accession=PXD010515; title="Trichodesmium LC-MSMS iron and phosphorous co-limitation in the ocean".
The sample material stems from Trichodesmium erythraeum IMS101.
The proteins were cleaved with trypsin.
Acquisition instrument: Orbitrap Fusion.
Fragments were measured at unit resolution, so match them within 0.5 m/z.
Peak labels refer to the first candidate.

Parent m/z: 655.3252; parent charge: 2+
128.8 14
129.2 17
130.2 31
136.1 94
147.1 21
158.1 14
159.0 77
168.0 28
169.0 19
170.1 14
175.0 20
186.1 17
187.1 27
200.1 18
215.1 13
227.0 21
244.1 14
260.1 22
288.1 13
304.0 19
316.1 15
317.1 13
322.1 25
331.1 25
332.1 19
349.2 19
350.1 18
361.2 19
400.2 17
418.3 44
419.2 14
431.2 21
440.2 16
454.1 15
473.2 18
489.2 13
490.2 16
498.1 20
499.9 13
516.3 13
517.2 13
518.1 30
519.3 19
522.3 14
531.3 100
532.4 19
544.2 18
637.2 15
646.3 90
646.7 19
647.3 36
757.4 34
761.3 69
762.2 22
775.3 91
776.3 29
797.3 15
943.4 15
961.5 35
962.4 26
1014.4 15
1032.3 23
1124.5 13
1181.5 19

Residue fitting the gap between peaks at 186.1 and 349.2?
Gap of 163.1 observed, consistent with residue mass 163.1 for tyrosine (Y).

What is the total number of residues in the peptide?
It contains 11 residues.

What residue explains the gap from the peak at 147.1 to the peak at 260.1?
Taking the difference yields 113.0, in agreement with leucine or isoleucine (L/I), residue mass 113.1.

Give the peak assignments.
147.1 = y1+, 260.1 = y2+, 361.2 = y3+, 418.3 = y4+, 531.3 = y5+, 775.3 = y7+, 961.5 = y8+, 1124.5 = y9+, 1181.5 = y10+, 186.1 = b2+, 349.2 = b3+, 129.2 = y1-H2O+, 400.2 = y4-H2O+, 943.4 = y8-H2O+, 168.0 = b2-H2O+, 331.1 = b3-H2O+, 517.2 = b4-H2O+, 518.1 = b4-NH3+, 761.3 = b6-H2O+, 158.1 = a2+, 136.1 = imm(Y), 159.0 = imm(W), 419.2 = y4+ isotope, 532.4 = y5+ isotope, 776.3 = y7+ isotope, 962.4 = y8+ isotope

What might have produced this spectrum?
{"QGYWEDIGTIK": 0.99}

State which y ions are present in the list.
y1, y2, y3, y4, y5, y7, y8, y9 and y10.